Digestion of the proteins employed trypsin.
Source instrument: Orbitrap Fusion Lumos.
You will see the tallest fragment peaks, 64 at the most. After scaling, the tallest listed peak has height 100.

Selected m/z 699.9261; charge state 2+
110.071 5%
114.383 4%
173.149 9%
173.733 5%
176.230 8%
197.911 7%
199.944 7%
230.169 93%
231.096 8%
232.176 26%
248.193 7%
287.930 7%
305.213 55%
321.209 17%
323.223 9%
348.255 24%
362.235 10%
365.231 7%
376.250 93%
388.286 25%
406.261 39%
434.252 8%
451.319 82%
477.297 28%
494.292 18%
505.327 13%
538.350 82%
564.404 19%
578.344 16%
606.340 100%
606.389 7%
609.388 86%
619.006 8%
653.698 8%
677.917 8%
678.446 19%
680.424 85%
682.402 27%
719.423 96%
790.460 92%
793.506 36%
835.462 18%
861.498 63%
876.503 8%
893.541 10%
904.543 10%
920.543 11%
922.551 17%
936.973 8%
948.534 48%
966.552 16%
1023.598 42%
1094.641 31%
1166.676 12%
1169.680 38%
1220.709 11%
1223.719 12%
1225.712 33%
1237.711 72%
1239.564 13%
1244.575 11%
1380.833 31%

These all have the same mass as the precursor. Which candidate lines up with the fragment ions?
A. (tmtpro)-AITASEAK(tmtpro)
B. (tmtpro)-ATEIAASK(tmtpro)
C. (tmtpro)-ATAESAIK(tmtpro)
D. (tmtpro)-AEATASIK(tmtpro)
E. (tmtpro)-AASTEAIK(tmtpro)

B
Matching the b and y ions to the spectrum gives 4 for A, 14 for B, 8 for C, 6 for D and 6 for E.

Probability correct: 0.99
Peak assignments: 451.319 is y1+, 538.350 is y2+, 609.388 is y3+, 680.424 is y4+, 793.506 is y5+, 922.551 is y6+, 1023.598 is y7+, 376.250 is b1+, 477.297 is b2+, 606.340 is b3+, 719.423 is b4+, 790.460 is b5+, 861.498 is b6+, 948.534 is b7+, 904.543 is y6-H2O+, 348.255 is a1+, 578.344 is a3+, 231.096 is int(TE), 305.213 is whole tag